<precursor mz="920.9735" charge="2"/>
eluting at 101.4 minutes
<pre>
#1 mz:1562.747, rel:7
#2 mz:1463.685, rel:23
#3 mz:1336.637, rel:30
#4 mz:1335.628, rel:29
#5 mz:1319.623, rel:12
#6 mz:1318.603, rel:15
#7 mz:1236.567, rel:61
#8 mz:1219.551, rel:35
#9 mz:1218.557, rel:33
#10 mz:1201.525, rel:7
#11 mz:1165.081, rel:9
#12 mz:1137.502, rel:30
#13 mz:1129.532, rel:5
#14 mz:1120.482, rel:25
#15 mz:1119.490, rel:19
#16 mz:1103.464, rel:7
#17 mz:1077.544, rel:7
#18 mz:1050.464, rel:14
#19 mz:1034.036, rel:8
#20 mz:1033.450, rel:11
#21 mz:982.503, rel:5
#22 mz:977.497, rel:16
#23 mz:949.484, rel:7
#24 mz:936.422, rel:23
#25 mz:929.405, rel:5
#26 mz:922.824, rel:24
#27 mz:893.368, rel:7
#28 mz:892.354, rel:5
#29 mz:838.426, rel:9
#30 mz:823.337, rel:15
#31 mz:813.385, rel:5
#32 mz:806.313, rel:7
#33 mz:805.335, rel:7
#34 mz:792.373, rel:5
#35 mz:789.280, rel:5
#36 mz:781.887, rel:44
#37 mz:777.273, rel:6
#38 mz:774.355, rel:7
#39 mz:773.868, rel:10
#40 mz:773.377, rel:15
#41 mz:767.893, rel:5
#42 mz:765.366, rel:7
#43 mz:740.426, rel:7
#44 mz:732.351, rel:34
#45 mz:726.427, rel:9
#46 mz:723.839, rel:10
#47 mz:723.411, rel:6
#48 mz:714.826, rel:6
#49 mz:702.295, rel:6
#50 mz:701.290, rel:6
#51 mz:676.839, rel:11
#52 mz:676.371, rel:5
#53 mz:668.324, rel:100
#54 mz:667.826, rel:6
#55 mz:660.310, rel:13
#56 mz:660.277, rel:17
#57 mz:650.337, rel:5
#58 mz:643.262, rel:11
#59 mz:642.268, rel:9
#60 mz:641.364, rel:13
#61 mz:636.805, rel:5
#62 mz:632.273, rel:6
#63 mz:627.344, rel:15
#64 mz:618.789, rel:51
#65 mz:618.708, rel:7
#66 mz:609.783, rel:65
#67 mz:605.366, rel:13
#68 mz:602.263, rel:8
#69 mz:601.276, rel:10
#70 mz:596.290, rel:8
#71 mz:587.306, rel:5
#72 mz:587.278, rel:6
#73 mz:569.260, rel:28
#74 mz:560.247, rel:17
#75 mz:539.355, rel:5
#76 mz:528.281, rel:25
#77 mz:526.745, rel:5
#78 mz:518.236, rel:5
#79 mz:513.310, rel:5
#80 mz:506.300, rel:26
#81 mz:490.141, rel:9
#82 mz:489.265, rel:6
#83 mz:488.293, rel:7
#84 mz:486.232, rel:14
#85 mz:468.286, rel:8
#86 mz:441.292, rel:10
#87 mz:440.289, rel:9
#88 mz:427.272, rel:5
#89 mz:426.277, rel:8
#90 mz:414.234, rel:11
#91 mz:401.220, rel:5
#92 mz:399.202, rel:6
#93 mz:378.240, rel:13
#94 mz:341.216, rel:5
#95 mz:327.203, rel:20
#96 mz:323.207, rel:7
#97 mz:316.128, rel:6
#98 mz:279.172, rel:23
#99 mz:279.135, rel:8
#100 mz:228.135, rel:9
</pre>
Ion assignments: 228.135 -> b2; 279.172 -> y2; 327.203 -> int(VVQ); 341.216 -> int(QVL); 378.240 -> y3; 399.202 -> b4; 414.234 -> int(LNSV); 440.289 -> int(VQVL); 486.232 -> b5; 489.265 -> y4-NH3; 506.300 -> y4; 605.366 -> y5; 642.268 -> b6-H2O; 643.262 -> b6-NH3; 660.277 -> b6; 805.335 -> b7-H2O; 806.313 -> b7-NH3; 823.337 -> b7; 936.422 -> b8; 1033.450 -> b9-NH3; 1050.464 -> b9; 1119.490 -> b10-H2O; 1120.482 -> b10-NH3; 1137.502 -> b10; 1218.557 -> b11-H2O; 1219.551 -> b11-NH3; 1236.567 -> b11; 1318.603 -> b12-NH3; 1335.628 -> b12; 1336.637 -> b12 isotope; 1463.685 -> b13; 1562.747 -> b14
Interpretation: NLGNSC(+71.04)YLNSVVQVLF - almost certain
Modifications: propionamide on C6
Calculated mass: 1839.9189 Da
Precursor mass error: +7.3 ppm
Intensity explained: 41%
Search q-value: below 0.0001
Protein match: Ubiquitin carboxyl-terminal hydrolase 5 (USP5, P45974)
Species: Homo sapiens
Cleavage: one end was not made by the enzyme
Residues the ladder does not order: N1-L2, G3-N4, L15-F16

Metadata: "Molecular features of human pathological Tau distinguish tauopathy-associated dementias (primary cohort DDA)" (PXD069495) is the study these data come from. This one is from Homo sapiens. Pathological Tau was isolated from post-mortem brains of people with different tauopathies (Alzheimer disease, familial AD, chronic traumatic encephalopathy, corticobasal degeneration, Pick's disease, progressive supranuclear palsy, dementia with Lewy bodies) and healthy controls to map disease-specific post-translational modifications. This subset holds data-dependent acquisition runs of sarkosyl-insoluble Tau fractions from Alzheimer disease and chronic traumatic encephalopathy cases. Sample conditions: material: cerebral cortex; clinical group: chronic traumatic encephalopathy; extract: sarkosyl-insoluble fraction. The sample was digested using trypsin. Instrument used: timsTOF Pro.